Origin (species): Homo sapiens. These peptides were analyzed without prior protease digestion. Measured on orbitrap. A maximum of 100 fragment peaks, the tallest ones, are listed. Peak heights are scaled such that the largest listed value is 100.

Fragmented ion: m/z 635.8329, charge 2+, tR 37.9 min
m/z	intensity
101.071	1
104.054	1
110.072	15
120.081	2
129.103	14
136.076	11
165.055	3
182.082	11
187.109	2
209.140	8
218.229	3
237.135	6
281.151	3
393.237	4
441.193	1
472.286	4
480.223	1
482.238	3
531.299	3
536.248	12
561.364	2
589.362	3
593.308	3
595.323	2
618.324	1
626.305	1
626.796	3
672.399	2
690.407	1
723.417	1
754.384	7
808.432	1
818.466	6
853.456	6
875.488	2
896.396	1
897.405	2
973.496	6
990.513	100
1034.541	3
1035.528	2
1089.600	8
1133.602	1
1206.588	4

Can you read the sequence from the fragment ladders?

The neutral mass of the precursor (m/z 635.8329, 2+) is 1269.651 Da.

y ladder, read from the C-terminal end, beginning with water plus a proton (19.018):
y1 182.082: +163.064 = Y
y2 281.151: +99.069 = V
y ion 1034.541: +753.390 = residues left unassigned
y ion 1133.602: +99.061 = V
MH+ minus the last y ion: 137.06 = H

Take a proton (1.007) as the start and read the b series from the N-terminus:
b2 237.135: +236.128 = maybe H + V; order not shown
b3 393.237: +156.102 = R
b5 589.362: +196.125 = maybe P + V; order not shown
b6 690.407: +101.045 = T
b7 818.466: +128.059 = Q
b8 875.488: +57.022 = G
b9 990.513: +115.025 = D
Mass difference, last b ion to MH+ minus H2O: 262.13 = maybe V + Y; order not shown

These steps get as far as HVR[196.125 Da]TQGDVY, leaving the gaps open.

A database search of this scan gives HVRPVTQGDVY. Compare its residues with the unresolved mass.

Gap 196.125 -> PV (196.121)
Its calculated mass is 1269.647 Da, and the precursor gives 1269.651.

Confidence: firm, 99%
Assigned peaks:
  182.08 y1 +Y
  281.15 y2 +V
  1034.54 y9
  1133.60 y10 +V
  237.14 b2 +HV
  393.24 b3 +R
  589.36 b5 +PV
  690.41 b6 +T
  818.47 b7 +Q
  875.49 b8 +G
  990.51 b9 +D
  472.29 b4-H2O
  672.40 b6-H2O
  973.50 b9-NH3
  209.14 a2
  561.36 a5
  101.07 imm Q
  110.07 imm H
  136.08 imm Y